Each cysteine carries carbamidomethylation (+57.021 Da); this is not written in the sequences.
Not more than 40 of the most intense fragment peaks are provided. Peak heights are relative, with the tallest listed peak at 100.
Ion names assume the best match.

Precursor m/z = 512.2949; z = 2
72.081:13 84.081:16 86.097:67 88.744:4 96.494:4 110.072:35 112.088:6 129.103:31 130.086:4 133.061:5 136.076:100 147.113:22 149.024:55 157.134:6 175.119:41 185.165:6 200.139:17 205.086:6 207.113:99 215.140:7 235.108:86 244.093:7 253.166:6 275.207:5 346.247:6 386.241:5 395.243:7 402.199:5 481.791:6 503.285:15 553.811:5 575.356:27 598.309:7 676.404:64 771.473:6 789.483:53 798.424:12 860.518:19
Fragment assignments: y1 +K at 147.113, y2 +K at 275.207, y3 +A at 346.247, y6 +GTA at 575.356, y7 +T at 676.404, y8 +L at 789.483, y8^2+ at 395.243, y9 +A at 860.518, b2 +YA at 235.108, y1-H2O at 129.103, y1-NH3 at 130.086, y8-H2O at 771.473, y8-H2O^2+ at 386.241, a2 at 207.113, p-H2O^2+ at 503.285, int(AK) at 200.139, int(LT) at 215.140, Imm-K-NH3 at 84.081, Imm-L/I at 86.097, Imm-Y at 136.076
Best match: YALTGTAAKK, probability 99%
Modified residues: none; Monoisotopic mass: 1022.5760 Da; Matched intensity: 74%; Order taken from the database: G5-A7

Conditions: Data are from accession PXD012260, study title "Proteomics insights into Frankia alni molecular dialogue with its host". The origin of the sample is Frankia alni ACN14a. Conditions of this sample: strain: ACN14a. The sample was digested using trypsin. MS instrument: Q Exactive.